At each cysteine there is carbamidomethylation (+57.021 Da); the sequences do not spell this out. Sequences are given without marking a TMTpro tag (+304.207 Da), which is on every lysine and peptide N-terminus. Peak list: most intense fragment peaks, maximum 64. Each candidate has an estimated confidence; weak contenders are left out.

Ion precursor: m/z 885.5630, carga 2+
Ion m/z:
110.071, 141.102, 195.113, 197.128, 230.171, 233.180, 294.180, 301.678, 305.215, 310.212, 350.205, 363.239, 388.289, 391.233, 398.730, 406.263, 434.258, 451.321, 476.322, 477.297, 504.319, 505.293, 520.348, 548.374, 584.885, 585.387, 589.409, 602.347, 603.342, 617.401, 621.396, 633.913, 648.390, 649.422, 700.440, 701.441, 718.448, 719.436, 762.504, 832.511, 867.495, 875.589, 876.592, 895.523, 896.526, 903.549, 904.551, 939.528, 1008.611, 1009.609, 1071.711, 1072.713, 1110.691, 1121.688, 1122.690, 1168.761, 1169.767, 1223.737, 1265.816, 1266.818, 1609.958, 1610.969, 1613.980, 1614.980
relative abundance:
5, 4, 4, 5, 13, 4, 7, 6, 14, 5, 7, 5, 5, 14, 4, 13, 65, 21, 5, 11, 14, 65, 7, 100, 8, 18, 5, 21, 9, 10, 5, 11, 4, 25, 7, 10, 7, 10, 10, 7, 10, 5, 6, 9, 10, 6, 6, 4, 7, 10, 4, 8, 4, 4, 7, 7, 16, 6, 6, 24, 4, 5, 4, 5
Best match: EAPPPVLLTPK, 0.90
Mods: only the fixed ones | Calculated monoisotopic mass: 1769.0948 Da | Error: +9.4 ppm | Explained intensity: 64% | Bond coverage: 9 of 10 | Protein match: Protein PRRC2A (PRRC2A, P48634) | Protein's organism: Homo sapiens | Stretches of unproven order: P5-V6
Assigned peaks: 451.321 is y1+ | 548.374 is y2+ | 649.422 is y3+ | 762.504 is y4+ | 875.589 is y5+ | 1071.711 is y7+ | 1168.761 is y8+ | 584.885 is y8++ | 1265.816 is y9+ | 434.258 is b1+ | 505.293 is b2+ | 602.347 is b3+ | 895.523 is b6+ | 1008.611 is b7+ | 1121.688 is b8+ | 406.263 is a1+ | 477.297 is a2+ | 195.113 is int PP | 197.128 is int PV | 294.180 is int PPV | 310.212 is int PVL | 391.233 is int PPPV | 504.319 is int PPPVL | 520.348 is int PPVLL | 617.401 is int PPPVLL | 621.396 is int PPVLLT | 305.215 is cleaved tag | 896.526 is b6+ iso1
Probable second peptide in the scan: EITALAPSTMK (2+), giving 648.390 is b3+ | 832.511 is b5+ | 867.495 is y5+ | 903.549 is b6+

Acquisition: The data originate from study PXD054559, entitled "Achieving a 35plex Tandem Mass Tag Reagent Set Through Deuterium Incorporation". The material is from Homo sapiens. Experimental condition: material: cells. Digestion of the proteins employed trypsin. The experiment used HCD for fragmentation.